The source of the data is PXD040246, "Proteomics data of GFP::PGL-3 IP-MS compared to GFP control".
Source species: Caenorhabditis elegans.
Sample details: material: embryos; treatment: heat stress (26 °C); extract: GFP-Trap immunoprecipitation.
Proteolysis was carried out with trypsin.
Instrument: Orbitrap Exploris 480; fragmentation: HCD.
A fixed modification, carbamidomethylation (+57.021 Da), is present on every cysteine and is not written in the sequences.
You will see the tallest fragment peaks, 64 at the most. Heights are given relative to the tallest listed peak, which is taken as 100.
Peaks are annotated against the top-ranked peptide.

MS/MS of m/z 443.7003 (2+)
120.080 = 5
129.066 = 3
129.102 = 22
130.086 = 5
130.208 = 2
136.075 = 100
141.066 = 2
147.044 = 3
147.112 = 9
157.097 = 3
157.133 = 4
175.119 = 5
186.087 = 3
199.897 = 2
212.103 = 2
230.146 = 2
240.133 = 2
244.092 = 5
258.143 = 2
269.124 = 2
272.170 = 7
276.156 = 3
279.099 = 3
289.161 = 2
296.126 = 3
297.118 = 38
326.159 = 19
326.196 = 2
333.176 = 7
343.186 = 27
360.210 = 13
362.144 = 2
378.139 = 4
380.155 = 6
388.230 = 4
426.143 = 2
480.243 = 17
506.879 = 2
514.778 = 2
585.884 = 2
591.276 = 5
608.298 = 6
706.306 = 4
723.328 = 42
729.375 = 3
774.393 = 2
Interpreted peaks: {"147.112": "y1", "276.156": "y2", "333.176": "y3", "480.243": "y4", "608.298": "y5", "723.328": "y6", "279.099": "b2", "129.102": "y1-H2O", "130.086": "y1-NH3", "258.143": "y2-H2O", "591.276": "y5-NH3", "706.306": "y6-NH3", "244.092": "int DQ", "120.080": "F immonium", "136.075": "Y immonium"}
Sequence: YDQFGEK
Confidence in the match: confident
PTMs: none
Calculated mass: 885.3868 Da
Precursor mass error: -0.9 ppm
Precursor neutral mass: 885.386 Da
Residues the ladder does not order: none